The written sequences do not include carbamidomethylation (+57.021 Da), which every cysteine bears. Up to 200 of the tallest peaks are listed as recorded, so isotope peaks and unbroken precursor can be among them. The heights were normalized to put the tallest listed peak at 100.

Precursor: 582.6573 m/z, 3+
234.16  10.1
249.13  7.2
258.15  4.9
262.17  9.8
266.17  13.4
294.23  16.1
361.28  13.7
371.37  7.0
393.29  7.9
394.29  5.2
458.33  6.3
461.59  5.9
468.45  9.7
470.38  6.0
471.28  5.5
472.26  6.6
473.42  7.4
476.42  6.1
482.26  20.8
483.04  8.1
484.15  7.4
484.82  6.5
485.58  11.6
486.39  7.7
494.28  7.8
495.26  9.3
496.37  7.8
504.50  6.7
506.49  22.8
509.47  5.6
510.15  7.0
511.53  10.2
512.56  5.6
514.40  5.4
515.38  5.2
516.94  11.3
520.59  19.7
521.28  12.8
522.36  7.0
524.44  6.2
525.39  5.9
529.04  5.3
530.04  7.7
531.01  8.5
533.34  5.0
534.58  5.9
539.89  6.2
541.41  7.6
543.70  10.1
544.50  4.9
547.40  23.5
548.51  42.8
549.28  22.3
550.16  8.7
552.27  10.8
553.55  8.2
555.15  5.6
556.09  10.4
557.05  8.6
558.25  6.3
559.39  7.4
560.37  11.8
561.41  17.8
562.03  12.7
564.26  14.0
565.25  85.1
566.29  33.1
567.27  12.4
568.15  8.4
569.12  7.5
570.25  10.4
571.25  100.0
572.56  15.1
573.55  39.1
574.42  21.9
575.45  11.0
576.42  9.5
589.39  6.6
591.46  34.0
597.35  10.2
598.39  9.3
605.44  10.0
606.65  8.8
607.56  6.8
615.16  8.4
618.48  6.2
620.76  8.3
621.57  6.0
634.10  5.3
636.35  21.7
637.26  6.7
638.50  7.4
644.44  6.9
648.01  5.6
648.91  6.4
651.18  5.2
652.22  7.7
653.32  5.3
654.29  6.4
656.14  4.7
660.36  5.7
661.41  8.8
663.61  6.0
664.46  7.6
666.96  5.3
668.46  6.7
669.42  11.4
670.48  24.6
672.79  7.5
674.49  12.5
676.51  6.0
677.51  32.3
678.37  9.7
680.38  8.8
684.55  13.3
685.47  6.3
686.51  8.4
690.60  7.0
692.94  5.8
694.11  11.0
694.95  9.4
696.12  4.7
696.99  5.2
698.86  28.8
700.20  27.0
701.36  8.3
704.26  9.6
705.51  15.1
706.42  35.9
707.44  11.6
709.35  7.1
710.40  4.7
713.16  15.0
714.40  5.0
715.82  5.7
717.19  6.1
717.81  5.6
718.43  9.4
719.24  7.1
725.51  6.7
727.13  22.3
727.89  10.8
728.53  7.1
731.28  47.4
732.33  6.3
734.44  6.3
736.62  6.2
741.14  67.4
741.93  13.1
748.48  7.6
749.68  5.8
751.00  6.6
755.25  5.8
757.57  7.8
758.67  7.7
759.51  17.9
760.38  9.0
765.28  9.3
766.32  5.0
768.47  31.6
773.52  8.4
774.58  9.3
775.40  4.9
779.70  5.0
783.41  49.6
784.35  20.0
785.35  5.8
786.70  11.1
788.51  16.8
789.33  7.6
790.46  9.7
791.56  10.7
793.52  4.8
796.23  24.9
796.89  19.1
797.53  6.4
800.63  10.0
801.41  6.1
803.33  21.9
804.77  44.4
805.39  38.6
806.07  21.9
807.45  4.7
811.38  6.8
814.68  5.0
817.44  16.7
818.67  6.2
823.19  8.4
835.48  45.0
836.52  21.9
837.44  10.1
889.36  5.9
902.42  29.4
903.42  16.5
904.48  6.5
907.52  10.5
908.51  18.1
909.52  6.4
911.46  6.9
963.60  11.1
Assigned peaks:
mz,ion
294.23,y2+ +FK
393.29,y3+ +V
605.44,y5+ +VI
706.42,y6+ +T
835.48,y7+ +E
963.60,y8+ +K
482.26,y8++
591.46,y10++ +AF
705.51,y12++ +LD
741.14,y13++ +A
804.77,y14++ +Q
266.17,b2+ +HQ
565.25,b5+ +ALD
636.35,b6+ +A
783.41,b7+ +F
911.46,b8+ +K
571.25,b10++ +ET
620.76,b11++ +V
677.51,b12++ +I
727.13,b13++ +V
800.63,b14++ +F
566.29,b5+ isotope
637.26,b6+ isotope
707.44,y6+ isotope
784.35,b7+ isotope
836.52,y7+ isotope
Putative peptide: HQALDAFKETVIVFK 0.99
Modifications: none; Elemental formula: C82H128N20O22; Mass error: -0.6 ppm

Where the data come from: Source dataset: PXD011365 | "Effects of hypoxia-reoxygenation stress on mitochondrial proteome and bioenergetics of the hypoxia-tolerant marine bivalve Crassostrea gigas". The sample originates from Magallana gigas. The sample: material: gill mitochondria; extract: phosphoprotein-enriched mitochondrial proteins. The digesting enzyme was trypsin. The fragment scans are low resolution (about ±0.5 m/z).